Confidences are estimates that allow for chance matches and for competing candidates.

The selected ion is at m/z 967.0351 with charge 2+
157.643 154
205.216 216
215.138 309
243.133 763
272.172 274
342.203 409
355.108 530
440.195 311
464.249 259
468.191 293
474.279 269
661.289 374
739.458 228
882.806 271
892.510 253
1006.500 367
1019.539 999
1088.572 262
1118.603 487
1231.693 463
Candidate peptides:
* IEVVNFLVPN[Deamidated]AVYDIVK [80%]
Precursor neutral mass: 1932.056 Da
What each peak is:
157.643 154 unknown
205.216 216 unknown
215.138 309 a2
243.133 763 b2
272.172 274 unknown
342.203 409 b3
355.108 530 unknown
440.195 311 unknown
464.249 259 unknown
468.191 293 unknown
474.279 269 unknown
661.289 374 unknown
739.458 228 unknown
882.806 271 unknown
892.510 253 unknown
1006.500 367 unknown
1019.539 999 y9
1088.572 262 unknown
1118.603 487 y10
1231.693 463 y11

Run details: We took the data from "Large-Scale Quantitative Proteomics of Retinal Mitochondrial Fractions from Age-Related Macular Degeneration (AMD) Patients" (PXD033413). Material from Homo sapiens was analysed. Sample details: material: retinal pigment epithelium, organelle-enriched fraction; clinical group: no AMD (Minnesota Grading System stage 1). The protease here was trypsin. Measurements were performed with Orbitrap Fusion Lumos as the instrument.